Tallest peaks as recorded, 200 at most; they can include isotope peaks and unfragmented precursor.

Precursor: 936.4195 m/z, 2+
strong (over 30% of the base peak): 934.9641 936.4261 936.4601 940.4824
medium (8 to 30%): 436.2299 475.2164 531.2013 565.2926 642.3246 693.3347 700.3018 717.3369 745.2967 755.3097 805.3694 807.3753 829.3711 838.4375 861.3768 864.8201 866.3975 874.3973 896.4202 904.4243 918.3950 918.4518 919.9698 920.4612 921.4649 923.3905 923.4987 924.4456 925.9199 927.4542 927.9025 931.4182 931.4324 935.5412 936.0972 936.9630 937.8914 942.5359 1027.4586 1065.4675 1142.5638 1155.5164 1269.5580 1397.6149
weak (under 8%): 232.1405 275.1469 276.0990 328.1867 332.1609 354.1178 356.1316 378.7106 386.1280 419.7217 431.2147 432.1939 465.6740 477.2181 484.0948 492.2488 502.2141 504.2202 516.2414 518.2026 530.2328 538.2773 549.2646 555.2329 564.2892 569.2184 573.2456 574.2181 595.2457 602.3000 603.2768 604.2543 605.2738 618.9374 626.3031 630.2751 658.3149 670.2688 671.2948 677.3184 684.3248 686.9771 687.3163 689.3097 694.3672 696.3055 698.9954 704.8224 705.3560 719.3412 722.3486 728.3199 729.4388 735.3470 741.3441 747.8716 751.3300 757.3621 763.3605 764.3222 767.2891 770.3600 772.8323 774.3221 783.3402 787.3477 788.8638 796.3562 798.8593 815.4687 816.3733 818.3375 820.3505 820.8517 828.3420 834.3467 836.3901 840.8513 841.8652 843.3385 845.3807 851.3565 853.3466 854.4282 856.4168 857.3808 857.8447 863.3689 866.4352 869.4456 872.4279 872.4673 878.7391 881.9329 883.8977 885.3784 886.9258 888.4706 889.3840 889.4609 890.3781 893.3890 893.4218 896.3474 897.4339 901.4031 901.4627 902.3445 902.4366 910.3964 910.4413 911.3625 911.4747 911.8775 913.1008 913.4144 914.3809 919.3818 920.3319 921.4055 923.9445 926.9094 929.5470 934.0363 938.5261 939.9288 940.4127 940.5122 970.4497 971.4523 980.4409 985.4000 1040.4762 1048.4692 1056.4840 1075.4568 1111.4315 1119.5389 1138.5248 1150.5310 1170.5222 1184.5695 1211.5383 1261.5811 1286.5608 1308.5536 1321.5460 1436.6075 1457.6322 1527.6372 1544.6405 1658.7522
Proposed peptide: DVLM(ox)QNQGYNEQGFGR
Conf.: high, 99%
Elemental formula: C78H118N24O28S
Calculated monoisotopic mass: 1870.8268 Da
Error: -1.3 ppm
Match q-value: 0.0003
Taxon: Arabidopsis thaliana
Neutral mass: 1870.824 Da
Residues whose order the peaks leave open: D1-V2, G8-Y9, G13-F14, G15-R16
Peak annotations:
m/z 232.1405: y2
m/z 328.1867: b3
m/z 436.2299: y4
m/z 475.2164: b4
m/z 518.2026: int M(ox)QNQ
m/z 564.2892: y5
m/z 603.2768: b5
m/z 693.3347: y6
m/z 700.3018: b6-NH3
m/z 764.3222: y13-NH3++
m/z 772.8323: y13++
m/z 807.3753: y7
m/z 829.3711: y14++
m/z 845.3807: b7
m/z 885.3784: b8-NH3
m/z 904.4243: precursor-CH4SO++
m/z 927.9025: precursor-NH3++
m/z 936.4261: precursor++
m/z 1027.4586: y9
m/z 1065.4675: b9
m/z 1155.5164: y10
m/z 1269.5580: y11
m/z 1308.5536: b11
m/z 1397.6149: y12
m/z 1436.6075: b12
m/z 1527.6372: y13-NH3
m/z 1544.6405: y13

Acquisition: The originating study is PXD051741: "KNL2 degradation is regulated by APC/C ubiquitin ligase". The sample originates from Arabidopsis thaliana. Conditions of this sample: extract: IgG bead affinity purification, in-gel tryptic digest. The protease used was trypsin. Run on maXis.